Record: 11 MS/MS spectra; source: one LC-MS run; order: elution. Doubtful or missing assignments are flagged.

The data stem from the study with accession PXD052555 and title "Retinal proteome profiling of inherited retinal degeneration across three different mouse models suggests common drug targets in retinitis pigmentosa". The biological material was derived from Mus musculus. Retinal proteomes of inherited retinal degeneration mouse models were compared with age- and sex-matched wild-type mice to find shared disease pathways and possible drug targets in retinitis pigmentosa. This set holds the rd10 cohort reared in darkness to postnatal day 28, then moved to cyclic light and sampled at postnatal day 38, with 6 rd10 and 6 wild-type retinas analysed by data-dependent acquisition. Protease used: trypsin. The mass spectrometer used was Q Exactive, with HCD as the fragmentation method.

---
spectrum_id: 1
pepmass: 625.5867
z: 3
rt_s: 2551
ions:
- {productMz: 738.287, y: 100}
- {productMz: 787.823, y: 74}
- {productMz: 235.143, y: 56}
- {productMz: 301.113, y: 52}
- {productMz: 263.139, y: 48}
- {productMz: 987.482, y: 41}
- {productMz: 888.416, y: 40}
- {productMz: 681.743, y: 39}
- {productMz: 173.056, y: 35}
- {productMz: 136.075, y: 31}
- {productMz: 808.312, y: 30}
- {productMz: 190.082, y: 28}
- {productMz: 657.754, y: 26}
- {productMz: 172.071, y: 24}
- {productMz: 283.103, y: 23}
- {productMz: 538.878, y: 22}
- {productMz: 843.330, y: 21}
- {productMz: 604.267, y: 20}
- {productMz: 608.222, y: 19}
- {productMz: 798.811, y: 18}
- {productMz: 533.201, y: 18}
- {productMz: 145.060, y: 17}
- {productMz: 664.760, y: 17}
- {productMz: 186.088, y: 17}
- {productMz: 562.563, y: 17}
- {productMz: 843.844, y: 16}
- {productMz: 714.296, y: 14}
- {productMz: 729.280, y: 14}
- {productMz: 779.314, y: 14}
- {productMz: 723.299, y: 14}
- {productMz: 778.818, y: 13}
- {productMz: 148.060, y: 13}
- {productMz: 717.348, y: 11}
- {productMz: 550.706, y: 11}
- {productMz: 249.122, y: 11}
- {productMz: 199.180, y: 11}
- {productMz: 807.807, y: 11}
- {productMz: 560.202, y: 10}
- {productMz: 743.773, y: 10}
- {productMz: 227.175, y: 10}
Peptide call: DGQVINETSQHHDDLE with a calcium ion in place of two protons (+37.947 Da) (unlocalised) (0.40); none of these (0.60)
Fragment matches: 738.287 (y12(2+)), 787.823 (y13(2+)), 301.113 (b3), 681.743 (y11(2+)), 173.056 (b2), 283.103 (b3-18), 843.330 (y14-17(2+)), 145.060 (a2), 186.088 (internal GQ), 729.280 (y12-18(2+)), 779.314 (y13-17(2+)), 778.818 (y13-18(2+)), 148.060 (y1), 807.807 (b14(2+)), 560.202 (y9(2+))

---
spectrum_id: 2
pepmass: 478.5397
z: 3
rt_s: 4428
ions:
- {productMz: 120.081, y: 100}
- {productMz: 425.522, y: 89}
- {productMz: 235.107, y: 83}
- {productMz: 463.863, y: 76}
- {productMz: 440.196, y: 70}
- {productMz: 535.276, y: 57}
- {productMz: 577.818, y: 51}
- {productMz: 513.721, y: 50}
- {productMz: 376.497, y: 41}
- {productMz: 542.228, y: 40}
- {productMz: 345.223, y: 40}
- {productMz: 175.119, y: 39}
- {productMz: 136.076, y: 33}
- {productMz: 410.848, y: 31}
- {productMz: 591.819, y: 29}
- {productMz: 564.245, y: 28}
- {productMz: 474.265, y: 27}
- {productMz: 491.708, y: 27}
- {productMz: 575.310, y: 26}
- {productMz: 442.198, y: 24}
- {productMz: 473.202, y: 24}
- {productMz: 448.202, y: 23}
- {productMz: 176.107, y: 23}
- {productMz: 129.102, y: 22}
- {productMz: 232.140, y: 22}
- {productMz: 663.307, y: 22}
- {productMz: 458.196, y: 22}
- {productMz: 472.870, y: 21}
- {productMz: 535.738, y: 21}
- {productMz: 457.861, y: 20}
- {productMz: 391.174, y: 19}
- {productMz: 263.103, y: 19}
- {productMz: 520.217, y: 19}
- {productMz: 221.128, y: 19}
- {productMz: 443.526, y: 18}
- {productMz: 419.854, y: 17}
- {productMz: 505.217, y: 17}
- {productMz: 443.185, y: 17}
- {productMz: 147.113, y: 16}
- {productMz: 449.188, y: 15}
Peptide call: none found

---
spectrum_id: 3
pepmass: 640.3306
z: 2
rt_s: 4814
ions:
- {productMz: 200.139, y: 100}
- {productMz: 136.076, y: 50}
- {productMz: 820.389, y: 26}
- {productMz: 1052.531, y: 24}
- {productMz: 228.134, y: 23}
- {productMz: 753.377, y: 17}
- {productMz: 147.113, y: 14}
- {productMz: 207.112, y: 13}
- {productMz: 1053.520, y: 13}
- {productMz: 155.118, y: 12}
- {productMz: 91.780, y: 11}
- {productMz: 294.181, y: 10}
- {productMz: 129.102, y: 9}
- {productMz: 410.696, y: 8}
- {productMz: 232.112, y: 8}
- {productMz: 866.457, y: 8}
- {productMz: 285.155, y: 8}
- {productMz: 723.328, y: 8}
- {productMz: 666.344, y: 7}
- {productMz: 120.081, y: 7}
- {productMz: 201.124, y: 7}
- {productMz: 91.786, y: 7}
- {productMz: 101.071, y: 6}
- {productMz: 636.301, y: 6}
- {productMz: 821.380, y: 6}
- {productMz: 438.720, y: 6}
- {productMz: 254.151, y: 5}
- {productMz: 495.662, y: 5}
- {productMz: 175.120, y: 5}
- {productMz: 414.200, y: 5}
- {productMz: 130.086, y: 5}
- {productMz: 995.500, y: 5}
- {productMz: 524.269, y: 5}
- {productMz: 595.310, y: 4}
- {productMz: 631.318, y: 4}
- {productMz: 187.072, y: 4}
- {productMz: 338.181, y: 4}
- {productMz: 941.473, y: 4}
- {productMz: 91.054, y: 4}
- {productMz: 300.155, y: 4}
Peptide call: (cam)-GLGEISAATEFK (0.70); none of these (0.30)
Fragment matches: 200.139 (a2), 1052.531 (y10), 228.134 (b2), 753.377 (y7), 147.113 (y1), 294.181 (y2), 129.102 (y1-18), 866.457 (y8), 285.155 (b3), 666.344 (y6), 120.081 (immonium F), 201.124 (internal IS), 414.200 (b4), 130.086 (y1-17), 995.500 (y9), 524.269 (y4), 595.310 (y5), 631.318 (precursor-18(2+)), 187.072 (internal GE), 300.155 (internal LGE)

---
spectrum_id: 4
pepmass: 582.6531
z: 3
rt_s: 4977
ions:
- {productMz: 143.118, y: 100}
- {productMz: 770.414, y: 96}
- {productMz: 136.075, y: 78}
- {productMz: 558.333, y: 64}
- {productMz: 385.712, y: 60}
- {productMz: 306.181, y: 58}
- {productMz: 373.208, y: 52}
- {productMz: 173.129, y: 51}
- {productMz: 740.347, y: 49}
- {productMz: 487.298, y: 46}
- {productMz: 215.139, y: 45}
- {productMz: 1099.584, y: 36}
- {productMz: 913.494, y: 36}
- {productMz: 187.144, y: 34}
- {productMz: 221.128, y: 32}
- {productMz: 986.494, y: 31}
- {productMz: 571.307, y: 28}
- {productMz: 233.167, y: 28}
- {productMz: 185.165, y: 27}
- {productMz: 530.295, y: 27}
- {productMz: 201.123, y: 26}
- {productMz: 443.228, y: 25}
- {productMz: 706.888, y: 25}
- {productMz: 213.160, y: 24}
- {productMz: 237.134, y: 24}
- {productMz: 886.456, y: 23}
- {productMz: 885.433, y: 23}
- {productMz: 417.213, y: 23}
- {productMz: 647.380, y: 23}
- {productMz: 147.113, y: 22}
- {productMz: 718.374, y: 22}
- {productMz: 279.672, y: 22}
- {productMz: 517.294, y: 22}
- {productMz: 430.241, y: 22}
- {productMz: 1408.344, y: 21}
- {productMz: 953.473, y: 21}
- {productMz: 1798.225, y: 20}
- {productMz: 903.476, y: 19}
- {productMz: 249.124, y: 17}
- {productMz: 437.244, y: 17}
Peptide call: (cam)-LYTLVLTDPDAPSRK (0.70); none of these (0.30)
Fragment matches: 143.118 (a1), 770.414 (y7), 136.075 (immonium Y), 558.333 (y5), 385.712 (y7(2+)), 306.181 (a2), 487.298 (y4), 215.139 (internal TL), 1099.584 (y10), 187.144 (internal TL-28), 986.494 (y9), 185.165 (internal LV-28), 530.295 (b4-18), 443.228 (y8(2+)), 706.888 (y13(2+)), 213.160 (internal LV), 885.433 (y8), 417.213 (b3-18), 647.380 (b5), 147.113 (y1), 279.672 (y5(2+))

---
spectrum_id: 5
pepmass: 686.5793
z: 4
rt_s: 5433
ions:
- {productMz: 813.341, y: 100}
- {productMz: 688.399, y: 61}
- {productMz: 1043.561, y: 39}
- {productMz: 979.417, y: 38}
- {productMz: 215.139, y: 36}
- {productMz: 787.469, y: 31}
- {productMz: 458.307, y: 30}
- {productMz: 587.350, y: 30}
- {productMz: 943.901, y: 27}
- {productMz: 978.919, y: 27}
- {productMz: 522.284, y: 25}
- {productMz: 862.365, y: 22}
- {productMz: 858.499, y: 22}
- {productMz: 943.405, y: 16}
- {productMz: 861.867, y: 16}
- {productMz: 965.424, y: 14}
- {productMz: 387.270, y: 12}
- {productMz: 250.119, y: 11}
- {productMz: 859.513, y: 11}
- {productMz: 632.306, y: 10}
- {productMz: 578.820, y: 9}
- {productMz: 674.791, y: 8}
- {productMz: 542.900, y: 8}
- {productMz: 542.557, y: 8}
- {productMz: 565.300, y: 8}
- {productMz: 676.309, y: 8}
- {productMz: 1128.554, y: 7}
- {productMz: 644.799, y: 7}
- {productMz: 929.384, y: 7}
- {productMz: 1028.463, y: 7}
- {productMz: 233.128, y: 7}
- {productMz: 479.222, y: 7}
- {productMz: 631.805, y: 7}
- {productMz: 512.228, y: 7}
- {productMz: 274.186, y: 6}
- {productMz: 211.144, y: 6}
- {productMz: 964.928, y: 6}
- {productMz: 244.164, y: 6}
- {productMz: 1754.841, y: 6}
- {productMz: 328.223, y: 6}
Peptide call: no peptide assigned

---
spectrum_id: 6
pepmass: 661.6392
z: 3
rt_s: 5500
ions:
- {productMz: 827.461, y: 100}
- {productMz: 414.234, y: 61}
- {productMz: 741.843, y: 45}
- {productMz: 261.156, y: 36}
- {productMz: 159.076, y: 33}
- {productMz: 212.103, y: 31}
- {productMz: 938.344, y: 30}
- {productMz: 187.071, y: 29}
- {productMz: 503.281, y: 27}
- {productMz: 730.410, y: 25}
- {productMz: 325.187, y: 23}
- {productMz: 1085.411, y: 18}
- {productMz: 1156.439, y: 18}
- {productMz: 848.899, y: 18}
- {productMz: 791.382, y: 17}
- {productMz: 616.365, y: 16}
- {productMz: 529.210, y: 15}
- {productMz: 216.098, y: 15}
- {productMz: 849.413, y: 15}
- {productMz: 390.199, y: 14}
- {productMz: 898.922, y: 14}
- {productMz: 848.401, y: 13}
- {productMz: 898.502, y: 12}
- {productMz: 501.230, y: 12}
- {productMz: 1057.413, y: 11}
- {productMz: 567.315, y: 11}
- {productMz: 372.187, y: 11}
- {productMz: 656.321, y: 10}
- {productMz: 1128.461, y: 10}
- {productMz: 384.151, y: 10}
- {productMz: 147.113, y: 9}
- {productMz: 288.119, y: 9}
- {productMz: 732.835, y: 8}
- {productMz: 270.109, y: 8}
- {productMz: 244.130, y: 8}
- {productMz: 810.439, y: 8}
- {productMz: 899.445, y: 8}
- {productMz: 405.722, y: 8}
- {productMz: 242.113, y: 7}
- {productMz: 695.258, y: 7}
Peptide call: DATNVGDEGGFAPNILENK plus a sodium ion in place of a proton (+21.982 Da), site not determined (0.90)
Fragment matches: 827.461 (y7), 414.234 (y7(2+)), 741.843 (y14(2+)), 261.156 (y2), 159.076 (a2), 212.103 (internal PN), 938.344 (b10), 187.071 (b2), 503.281 (y4), 730.410 (y6), 325.187 (internal PNI), 1085.411 (b11), 1156.439 (b12), 848.899 (y16(2+) isotope), 791.382 (y15(2+)), 616.365 (y5), 216.098 (internal TN), 390.199 (y3), 898.922 (y17(2+)), 848.401 (y16(2+)), 898.502 (y8), 501.230 (b5), 1057.413 (a11), 567.315 (internal PNILE), 372.187 (y3-18), 1128.461 (a12), 384.151 (b4-18), 147.113 (y1), 288.119 (b3), 732.835 (y14-18(2+)), 270.109 (b3-18), 244.130 (y2-17), 810.439 (y7-17), 405.722 (y7-17(2+)), 695.258 (b7)

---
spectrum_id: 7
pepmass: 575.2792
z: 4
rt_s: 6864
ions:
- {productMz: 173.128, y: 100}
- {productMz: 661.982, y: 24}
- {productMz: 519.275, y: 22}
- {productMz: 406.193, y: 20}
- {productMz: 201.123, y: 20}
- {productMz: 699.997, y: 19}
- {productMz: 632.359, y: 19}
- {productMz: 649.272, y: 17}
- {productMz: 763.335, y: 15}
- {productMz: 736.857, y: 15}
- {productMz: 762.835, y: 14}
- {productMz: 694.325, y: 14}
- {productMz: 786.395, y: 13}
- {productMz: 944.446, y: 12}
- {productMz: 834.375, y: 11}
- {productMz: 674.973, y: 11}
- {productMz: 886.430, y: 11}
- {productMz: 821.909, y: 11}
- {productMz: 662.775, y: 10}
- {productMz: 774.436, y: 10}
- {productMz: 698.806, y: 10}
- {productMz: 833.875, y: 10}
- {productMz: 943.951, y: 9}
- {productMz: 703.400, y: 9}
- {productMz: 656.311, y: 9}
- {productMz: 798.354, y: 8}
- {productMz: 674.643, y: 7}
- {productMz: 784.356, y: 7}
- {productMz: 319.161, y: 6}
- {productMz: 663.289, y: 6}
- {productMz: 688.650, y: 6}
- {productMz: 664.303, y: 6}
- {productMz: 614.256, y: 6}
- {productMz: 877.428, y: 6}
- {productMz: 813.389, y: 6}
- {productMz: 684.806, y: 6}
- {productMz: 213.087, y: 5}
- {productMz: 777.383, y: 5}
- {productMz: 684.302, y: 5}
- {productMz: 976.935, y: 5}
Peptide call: not identified

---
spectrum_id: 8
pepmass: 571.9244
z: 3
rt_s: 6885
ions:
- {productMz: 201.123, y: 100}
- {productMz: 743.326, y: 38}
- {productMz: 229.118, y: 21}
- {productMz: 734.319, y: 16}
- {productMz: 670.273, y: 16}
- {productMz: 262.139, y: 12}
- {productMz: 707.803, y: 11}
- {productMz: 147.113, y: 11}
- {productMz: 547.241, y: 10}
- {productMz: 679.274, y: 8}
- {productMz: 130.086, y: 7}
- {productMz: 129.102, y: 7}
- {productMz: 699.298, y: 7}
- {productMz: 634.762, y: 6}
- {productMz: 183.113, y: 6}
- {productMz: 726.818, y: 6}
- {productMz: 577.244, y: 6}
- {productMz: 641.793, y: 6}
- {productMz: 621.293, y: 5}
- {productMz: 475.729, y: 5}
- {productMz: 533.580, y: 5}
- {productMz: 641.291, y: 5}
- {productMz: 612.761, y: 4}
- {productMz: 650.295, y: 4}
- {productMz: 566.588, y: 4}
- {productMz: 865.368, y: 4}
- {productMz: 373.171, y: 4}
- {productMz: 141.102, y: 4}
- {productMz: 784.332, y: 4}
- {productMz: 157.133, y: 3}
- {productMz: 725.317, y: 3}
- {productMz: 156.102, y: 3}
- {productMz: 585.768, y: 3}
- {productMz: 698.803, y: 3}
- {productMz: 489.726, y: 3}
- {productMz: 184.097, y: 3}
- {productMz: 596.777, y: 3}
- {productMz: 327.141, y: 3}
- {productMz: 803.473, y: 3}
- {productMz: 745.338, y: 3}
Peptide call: DLADELALVDVMEDK with a calcium ion in place of two protons (+37.947 Da) (unlocalised) (0.40); none of these (0.60)
Fragment matches: 201.123 (a2), 743.326 (y13(2+)), 229.118 (b2), 734.319 (y13-18(2+)), 262.139 (y2), 707.803 (y12(2+)), 147.113 (y1), 130.086 (y1-17), 129.102 (y1-18), 699.298 (y12-17(2+)), 641.793 (y11-18(2+) isotope), 621.293 (y5), 533.580 (y14(3+)), 641.291 (y11-18(2+)), 650.295 (y11(2+)), 373.171 (y3-18), 698.803 (y12-18(2+))

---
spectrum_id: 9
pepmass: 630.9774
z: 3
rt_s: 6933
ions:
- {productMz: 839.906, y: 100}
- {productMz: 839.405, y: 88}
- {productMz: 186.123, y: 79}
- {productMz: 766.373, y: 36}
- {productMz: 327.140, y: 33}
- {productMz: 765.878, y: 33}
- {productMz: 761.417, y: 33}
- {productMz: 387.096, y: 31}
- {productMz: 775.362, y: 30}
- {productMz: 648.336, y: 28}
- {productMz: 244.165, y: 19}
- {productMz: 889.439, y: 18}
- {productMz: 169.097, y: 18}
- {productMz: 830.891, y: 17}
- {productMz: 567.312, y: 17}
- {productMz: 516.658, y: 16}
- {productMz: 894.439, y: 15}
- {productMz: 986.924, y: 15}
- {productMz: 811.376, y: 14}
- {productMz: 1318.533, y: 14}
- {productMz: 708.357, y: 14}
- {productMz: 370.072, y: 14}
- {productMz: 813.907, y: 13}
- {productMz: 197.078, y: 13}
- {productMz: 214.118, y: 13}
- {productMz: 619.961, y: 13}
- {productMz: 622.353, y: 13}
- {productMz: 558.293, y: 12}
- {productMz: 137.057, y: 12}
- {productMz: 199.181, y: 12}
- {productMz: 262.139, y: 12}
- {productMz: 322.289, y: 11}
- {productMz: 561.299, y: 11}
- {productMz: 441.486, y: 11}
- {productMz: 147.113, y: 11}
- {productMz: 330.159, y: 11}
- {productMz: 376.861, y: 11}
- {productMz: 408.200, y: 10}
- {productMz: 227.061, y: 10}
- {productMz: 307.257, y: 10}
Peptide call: NVFDEAILAALEPPEPK, carrying a calcium ion in place of two protons (+37.947 Da) at an undetermined site (0.35); none of these (0.65)
Fragment matches: 839.906 (y15(2+) isotope), 839.405 (y15(2+)), 186.123 (a2), 766.373 (y14(2+) isotope), 765.878 (y14(2+)), 244.165 (y2), 830.891 (y15-17(2+)), 567.312 (y5), 708.357 (y13(2+)), 214.118 (b2), 147.113 (y1)

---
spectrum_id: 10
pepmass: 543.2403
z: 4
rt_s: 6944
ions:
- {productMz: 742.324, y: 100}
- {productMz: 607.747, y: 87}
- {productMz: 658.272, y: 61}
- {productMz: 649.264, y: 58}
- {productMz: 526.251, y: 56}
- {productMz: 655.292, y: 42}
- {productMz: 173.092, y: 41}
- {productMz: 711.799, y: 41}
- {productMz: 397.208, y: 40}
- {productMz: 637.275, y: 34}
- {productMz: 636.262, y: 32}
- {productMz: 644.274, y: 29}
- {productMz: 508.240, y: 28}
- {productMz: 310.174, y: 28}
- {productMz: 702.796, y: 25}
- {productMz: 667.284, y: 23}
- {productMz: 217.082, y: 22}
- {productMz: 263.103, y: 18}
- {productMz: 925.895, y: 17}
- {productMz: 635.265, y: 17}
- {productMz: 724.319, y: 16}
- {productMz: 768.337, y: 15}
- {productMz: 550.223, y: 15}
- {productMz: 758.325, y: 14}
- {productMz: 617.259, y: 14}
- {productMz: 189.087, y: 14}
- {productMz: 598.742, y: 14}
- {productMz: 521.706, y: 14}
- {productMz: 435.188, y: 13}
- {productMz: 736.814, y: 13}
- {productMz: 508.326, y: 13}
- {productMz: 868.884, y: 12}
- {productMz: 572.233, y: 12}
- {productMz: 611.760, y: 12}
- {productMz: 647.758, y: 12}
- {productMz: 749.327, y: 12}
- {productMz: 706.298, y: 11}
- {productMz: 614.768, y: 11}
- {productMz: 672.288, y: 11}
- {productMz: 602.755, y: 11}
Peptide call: TAFDEAIAELDTLSEESYK and a calcium ion in place of two protons (+37.947 Da), position not fixed by the fragments (0.90)
Fragment matches: 742.324 (y6), 526.251 (y4), 655.292 (y5), 173.092 (b2), 711.799 (y12(2+)), 397.208 (y3), 508.240 (y4-18), 310.174 (y2), 702.796 (y12-18(2+)), 217.082 (internal SE), 263.103 (internal FD), 925.895 (y16(2+)), 635.265 (b6), 724.319 (y6-18), 768.337 (y13(2+)), 617.259 (b6-18), 189.087 (internal SE-28), 435.188 (b4), 611.760 (y10(2+)), 602.755 (y10-18(2+))

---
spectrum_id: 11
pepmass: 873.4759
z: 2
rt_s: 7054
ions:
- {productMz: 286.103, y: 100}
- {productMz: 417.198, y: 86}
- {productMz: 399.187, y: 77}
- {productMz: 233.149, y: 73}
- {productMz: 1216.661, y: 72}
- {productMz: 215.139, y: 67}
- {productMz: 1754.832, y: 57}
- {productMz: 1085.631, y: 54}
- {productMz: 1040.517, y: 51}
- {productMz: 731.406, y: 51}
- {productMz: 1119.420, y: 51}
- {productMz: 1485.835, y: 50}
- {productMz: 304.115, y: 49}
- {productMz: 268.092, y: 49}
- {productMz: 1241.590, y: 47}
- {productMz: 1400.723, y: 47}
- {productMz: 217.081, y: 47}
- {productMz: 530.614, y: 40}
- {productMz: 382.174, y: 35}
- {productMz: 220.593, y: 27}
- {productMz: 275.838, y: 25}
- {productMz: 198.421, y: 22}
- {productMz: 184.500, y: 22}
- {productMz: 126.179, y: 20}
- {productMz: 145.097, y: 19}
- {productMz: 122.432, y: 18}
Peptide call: DSTLIMQLLRDNLTL (0.99)
Share of listed intensity explained: 54%
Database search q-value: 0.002
Termini: one end was not made by the enzyme
Fragment matches: 286.103 (b3-18), 417.198 (b4), 399.187 (b4-18), 233.149 (y2), 1216.661 (y10), 215.139 (y2-18), 1085.631 (y9), 731.406 (y6), 304.115 (b3), 1400.723 (b12)